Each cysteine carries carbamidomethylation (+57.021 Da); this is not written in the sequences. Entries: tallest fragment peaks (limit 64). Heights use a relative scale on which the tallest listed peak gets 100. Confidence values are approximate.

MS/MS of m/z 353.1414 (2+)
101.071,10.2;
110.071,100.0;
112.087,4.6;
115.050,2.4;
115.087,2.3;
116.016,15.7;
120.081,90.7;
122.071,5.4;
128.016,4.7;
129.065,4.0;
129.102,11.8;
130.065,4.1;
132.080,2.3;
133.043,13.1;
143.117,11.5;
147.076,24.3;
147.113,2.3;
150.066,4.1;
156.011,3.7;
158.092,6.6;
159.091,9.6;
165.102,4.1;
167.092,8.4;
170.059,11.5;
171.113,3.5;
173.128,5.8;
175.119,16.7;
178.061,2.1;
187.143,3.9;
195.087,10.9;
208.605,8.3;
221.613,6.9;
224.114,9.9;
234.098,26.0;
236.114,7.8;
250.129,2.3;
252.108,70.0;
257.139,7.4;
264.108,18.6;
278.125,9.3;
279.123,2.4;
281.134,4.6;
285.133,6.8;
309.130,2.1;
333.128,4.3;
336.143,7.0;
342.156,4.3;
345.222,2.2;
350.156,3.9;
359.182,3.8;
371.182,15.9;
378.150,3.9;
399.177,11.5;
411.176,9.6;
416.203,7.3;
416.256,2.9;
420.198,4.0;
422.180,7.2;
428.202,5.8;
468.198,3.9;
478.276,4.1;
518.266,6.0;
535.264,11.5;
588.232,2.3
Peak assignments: {"110.071": "Imm-H", "115.050": "b2", "120.081": "Imm-F", "129.065": "y2-H2O", "133.043": "Imm-C(cam)", "147.076": "y2", "167.092": "internal GH-CO", "195.087": "internal GH", "224.114": "a3", "234.098": "b3-H2O", "252.108": "b3", "257.139": "internal HF-CO", "285.133": "internal HF", "342.156": "internal GHF", "371.182": "a4", "399.177": "b4"}
Candidate sequences: {"GGHFCGA": "moderate"}

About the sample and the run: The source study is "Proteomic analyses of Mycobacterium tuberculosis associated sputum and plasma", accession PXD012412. Species in the dataset: Mycobacterium tuberculosis and Homo sapiens. Conditions of this sample: extract: FASP tryptic digest. The digestion used trypsin. Run on Q Exactive, fragmented with HCD.